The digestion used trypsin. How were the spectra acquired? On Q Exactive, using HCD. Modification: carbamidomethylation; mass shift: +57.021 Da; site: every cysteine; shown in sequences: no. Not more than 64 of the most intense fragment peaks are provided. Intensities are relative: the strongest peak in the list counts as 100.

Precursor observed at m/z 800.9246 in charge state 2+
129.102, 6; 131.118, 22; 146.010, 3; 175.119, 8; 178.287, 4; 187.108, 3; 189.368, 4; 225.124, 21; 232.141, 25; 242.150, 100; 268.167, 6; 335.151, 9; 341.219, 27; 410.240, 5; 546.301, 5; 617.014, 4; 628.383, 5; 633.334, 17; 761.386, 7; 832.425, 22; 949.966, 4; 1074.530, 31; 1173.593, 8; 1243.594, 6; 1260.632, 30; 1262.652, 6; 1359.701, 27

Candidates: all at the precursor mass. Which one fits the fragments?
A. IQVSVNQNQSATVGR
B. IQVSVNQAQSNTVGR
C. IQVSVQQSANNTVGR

Answer B: IQVSVNQAQSNTVGR. Ion matches (b and y): 9 for A, 12 for B and 9 for C.

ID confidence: high, 99%
Peak identities:
m/z 242.150: b2
m/z 1074.530: y10
m/z 1260.632: y12
m/z 341.219: b3
m/z 1359.701: y13
m/z 232.141: y2
m/z 832.425: y8
m/z 225.124: b2-NH3
m/z 633.334: y6
m/z 1173.593: y11
m/z 175.119: y1
m/z 761.386: y7
m/z 1243.594: y12-NH3
m/z 546.301: y5
m/z 410.240: b4-H2O
m/z 187.108: int. VS